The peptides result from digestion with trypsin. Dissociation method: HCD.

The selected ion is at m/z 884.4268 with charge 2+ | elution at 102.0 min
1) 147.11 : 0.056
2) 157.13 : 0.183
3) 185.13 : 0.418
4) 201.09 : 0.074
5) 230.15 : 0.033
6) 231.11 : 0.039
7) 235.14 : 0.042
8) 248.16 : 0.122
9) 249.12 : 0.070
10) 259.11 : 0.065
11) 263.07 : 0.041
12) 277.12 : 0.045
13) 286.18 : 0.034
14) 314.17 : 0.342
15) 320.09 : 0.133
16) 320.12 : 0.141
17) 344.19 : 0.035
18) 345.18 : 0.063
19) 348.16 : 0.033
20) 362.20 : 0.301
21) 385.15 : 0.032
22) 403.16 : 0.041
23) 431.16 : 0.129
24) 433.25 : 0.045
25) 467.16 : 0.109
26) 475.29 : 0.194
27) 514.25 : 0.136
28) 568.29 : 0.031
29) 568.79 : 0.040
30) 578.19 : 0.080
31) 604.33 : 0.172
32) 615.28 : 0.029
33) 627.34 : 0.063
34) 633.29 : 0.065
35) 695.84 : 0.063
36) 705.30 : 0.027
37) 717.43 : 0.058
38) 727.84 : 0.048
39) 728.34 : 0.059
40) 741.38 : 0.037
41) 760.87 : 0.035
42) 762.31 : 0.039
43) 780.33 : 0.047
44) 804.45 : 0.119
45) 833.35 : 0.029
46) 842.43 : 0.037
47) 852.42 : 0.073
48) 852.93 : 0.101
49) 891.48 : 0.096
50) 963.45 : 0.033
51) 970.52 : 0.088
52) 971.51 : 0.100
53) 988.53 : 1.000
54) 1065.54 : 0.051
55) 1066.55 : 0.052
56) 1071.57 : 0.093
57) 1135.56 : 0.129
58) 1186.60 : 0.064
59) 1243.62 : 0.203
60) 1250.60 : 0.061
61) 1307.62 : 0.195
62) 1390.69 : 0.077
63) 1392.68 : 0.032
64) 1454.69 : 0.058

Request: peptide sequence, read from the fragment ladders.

A precursor at m/z 884.4268 with charge 2+ means a neutral mass of 1766.839 Da.

Starting from water plus a proton (19.018), the y series reads from the C-terminus:
y1 147.11: +128.09 = K
y2 248.16: +101.05 = T
y3 362.20: +114.04 = N
y4 475.29: +113.09 = L/I
y5 604.33: +129.04 = E
y7 804.45: +200.12 = tentatively L/I + S, or T + V, order unknown
y8 891.48: +87.03 = S
y9 988.53: +97.05 = P
y10 1135.56: +147.03 = M(+15.99)
y11 1250.60: +115.04 = D
y12 1307.62: +57.02 = G
y13 1454.69: +147.07 = F
How far from the last y ion to MH+? 313.16 = an unread stretch

b ladder as read from the N-terminus, with a proton (1.007) as the base:
b2 185.13: +184.12 = tentatively A + L/I, order unknown
b3 314.17: +129.04 = E
b? 633.29: +319.12 = an unread stretch
b? 780.33: +147.04 = M(+15.99)

Reading, N- to C-terminus: [gap 184.12]EFGDM[+15.9949]PS[gap 200.12]ELNTK (unresolved stretches are given as masses). Leu and Ile weigh the same, so both are written L.

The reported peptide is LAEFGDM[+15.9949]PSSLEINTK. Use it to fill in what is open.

- LA: calculated 184.121, observed 184.12
- SL: calculated 200.116, observed 200.12
Total: 1766.840 Da calculated, 1766.839 Da from the precursor.

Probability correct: 99%
Annotation: y1 = 147.11; y2 = 248.16; y3 = 362.20; y4 = 475.29; y5 = 604.33; y7 = 804.45; y8 = 891.48; y9 = 988.53; y10 = 1135.56; y10 2+ = 568.29; y11 = 1250.60; y12 = 1307.62; y13 = 1454.69; y13 2+ = 727.84; b2 = 185.13; b3 = 314.17; b6 = 633.29; b7 = 780.33; y2-H2O = 230.15; y3-H2O = 344.19; y3-NH3 = 345.18; y9-H2O = 970.52; y9-NH3 = 971.51; y10-CH4SO = 1071.57; y11-CH4SO = 1186.60; y12-CH4SO = 1243.62; y13-CH4SO = 1390.69; y13-CH4SO 2+ = 695.84; b6-H2O = 615.28; b7-H2O = 762.31; a2 = 157.13; a3 = 286.18; p-CH4SO 2+ = 852.42; internal AE = 201.09; internal EF-CO = 249.12; internal EF-H2O = 259.11; internal DM[+15.9949] = 263.07; internal EF = 277.12; internal GDM[+15.9949] = 320.09; internal FGD = 320.12; internal AEF = 348.16; internal FGDM[+15.9949] = 467.16; internal PSSLE = 514.25; y10 2+ 13C = 568.79; y13 2+ 13C = 728.34; p-CH4SO 2+ 13C = 852.93